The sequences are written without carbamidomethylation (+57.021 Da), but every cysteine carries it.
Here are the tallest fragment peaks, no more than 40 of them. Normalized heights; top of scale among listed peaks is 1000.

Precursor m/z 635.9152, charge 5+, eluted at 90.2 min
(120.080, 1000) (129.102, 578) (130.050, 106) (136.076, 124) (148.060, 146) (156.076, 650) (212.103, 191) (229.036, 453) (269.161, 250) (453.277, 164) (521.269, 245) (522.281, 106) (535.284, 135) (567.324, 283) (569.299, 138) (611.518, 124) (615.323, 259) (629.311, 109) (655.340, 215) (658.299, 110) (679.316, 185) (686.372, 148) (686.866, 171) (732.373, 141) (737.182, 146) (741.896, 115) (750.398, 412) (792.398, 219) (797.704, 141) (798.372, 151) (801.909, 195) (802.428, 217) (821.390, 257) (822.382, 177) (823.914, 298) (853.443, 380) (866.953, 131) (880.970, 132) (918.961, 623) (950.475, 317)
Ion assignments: y1 +H at 156.076, y2 +I at 269.161, y4 +AL at 453.277, y5 +N at 567.324, b5 at 521.269, b7 +PN at 732.373, b12^2 at 655.340, b21^3 at 797.704, b22^3 +A at 821.390, imm. F at 120.080, imm. Y at 136.076
Ranked matches:
1) KTAGYPNVNIHNFTTSWRDGMAFNALIH | 90%
Modifications: none; Elemental formula: C143H211N41O40S; Calculated mass: 3174.5458 Da; Precursor mass error: -1.9 ppm; Intensity explained: 35%; Backbone bonds with an ion: 9 of 27; Precursor neutral mass: 3174.540 Da

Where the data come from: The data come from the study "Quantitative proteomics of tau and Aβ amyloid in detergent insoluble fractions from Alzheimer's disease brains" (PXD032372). The sample under study is from Homo sapiens. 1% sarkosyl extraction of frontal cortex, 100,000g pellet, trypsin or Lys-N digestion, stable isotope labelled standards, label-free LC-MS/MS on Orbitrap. Recorded for this sample: material: frontal cortex; clinical group: Alzheimer's disease. Digestion enzyme: Lys-N. Fragmentation: HCD; instrument: Orbitrap Eclipse.